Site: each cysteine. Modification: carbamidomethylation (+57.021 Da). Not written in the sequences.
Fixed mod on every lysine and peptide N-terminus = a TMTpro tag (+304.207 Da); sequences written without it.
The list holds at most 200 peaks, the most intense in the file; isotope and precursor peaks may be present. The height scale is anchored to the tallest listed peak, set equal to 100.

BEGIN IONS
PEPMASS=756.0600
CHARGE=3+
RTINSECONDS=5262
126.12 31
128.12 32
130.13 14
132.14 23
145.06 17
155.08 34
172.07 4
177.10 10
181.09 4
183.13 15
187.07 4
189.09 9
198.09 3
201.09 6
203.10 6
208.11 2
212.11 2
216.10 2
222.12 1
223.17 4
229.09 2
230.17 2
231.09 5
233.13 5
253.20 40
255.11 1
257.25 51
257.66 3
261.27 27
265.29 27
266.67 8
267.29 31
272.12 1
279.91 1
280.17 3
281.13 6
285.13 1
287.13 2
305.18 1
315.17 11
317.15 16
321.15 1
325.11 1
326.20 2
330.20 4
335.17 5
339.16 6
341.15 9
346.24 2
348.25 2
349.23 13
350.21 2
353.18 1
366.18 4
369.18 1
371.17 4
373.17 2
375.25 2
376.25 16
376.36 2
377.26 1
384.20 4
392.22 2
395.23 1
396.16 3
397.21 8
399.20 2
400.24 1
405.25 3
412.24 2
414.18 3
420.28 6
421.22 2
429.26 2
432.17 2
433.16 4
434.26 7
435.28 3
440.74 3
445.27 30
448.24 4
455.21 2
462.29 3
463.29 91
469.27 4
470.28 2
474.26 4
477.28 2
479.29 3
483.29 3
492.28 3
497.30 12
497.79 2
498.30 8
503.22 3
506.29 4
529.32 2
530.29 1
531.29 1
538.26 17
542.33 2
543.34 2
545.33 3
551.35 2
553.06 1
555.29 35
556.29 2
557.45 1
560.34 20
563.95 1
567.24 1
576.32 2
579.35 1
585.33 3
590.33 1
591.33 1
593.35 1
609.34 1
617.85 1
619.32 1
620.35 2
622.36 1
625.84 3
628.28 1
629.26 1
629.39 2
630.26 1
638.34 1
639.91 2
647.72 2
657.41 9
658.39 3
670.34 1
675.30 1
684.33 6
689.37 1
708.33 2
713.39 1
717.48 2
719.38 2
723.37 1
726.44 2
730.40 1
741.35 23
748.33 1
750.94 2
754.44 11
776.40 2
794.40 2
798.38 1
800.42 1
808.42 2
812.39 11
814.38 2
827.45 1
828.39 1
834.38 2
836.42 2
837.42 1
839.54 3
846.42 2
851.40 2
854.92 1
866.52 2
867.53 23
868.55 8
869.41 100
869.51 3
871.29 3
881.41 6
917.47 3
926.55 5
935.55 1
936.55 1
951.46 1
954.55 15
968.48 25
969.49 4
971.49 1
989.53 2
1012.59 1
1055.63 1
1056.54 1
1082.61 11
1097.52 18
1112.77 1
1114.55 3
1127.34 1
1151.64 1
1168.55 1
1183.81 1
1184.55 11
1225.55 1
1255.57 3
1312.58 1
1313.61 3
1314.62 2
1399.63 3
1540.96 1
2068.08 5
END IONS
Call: ASPPPLSGASEVGAGEPGPER - 99%
Calculated mass: 2265.1562 Da
Cleavages seen: 15 of 20
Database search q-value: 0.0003
Measured neutral mass: 2265.158 Da
Order not fixed by the main ion series: P17-R21
Annotation: 869.41 -> y9, 463.29 -> b2, 555.29 -> y5, 128.12 -> tag reporter, 126.12 -> tag reporter, 445.27 -> b2-H2O, 968.48 -> y10, 741.35 -> y7, 867.53 -> b6, 132.14 -> tag reporter, 560.34 -> b3, 1097.52 -> y11, 145.06 -> internal SG, 538.26 -> y5-NH3, 376.25 -> b1, 954.55 -> b7, 130.13 -> tag reporter, 754.44 -> b5, 1184.55 -> y12, 1082.61 -> b9, 812.39 -> y8, 684.33 -> y6, 371.17 -> y7++, 969.49 -> y10 isotope, 187.07 -> internal GE, 435.28 -> a2, 492.28 -> internal PPPLS, 405.25 -> internal PPPL, 1399.63 -> y15, 1255.57 -> y13, 556.29 -> y5 isotope, 542.33 -> b3-H2O, 348.25 -> a1, 287.13 -> y2-NH3, 851.40 -> y9-H2O, 373.17 -> internal SEVG, 726.44 -> a5, 951.46 -> y10-NH3, 395.23 -> internal PPLS, 377.26 -> b1 isotope, 1151.64 -> b10-H2O

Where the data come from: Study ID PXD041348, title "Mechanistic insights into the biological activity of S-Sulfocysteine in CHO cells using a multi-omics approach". The biological material was derived from Cricetulus griseus. Proteins were cut into peptides with trypsin. Mass spectrometer used: timsTOF Pro.